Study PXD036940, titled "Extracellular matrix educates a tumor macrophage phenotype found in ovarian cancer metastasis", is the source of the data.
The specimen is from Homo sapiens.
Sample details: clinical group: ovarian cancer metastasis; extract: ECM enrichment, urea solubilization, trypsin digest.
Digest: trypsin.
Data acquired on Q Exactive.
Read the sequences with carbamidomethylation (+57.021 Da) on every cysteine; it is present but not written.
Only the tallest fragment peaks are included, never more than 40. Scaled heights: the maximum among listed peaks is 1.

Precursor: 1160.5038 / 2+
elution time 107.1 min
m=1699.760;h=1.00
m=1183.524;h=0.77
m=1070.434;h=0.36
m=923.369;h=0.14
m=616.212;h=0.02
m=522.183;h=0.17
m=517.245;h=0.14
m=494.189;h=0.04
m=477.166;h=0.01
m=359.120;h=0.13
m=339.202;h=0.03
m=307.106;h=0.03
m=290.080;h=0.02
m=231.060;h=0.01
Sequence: DDQYVPQCDDLGHFIPLQC 90%
Intensity explained: 55%
From protein: Nidogen-2 (NID2, Q14112)
Position in protein: 1036-1054
Taxon: Homo sapiens
Neutral mass: 2318.993 Da
Peptide ends: one end was not made by the enzyme
Order not fixed by the main ion series: P6-I15, P16-L17, Q18-C19
Assigned peaks: 231.060 (b2), 290.080 (y2-17), 307.106 (y2), 339.202 (internal PLQ), 359.120 (b3), 494.189 (a4), 517.245 (y4), 522.183 (b4), 1699.760 (y14)